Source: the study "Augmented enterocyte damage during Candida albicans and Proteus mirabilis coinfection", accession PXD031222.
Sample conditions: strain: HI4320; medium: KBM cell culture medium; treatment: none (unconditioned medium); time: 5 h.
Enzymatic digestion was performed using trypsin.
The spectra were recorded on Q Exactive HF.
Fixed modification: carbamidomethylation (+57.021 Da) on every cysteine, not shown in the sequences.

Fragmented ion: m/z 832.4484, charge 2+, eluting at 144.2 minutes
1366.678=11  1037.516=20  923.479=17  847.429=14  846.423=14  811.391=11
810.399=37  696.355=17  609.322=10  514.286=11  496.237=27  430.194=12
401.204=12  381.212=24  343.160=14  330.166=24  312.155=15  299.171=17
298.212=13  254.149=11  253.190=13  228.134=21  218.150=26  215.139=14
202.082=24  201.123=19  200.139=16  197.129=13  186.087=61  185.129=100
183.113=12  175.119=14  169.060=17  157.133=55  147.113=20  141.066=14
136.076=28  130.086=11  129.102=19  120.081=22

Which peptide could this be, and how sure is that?
IALTDLNINSLDYAK
Reliability: 0.99
Next best: none in contention

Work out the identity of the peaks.
b2 at 185.129; a2 at 157.133; y7 at 810.399; imm(Y) at 136.076; y4 at 496.237; y2 at 218.150; y3 at 381.212; internal LTD at 330.166; internal NS at 202.082; internal LN at 228.134; y9 at 1037.516; y1 at 147.113; y2-17 at 201.123; y1-18 at 129.102; y8 at 923.479; y6 at 696.355; y2-18 at 200.139; internal LTD-18 at 312.155; internal LT at 215.139; internal DLN at 343.160; b3 at 298.212; internal LT-18 at 197.129; internal ALTD at 401.204; internal NSLD at 430.194; y12 at 1366.678; b5 at 514.286; y1-17 at 130.086; y5 at 609.322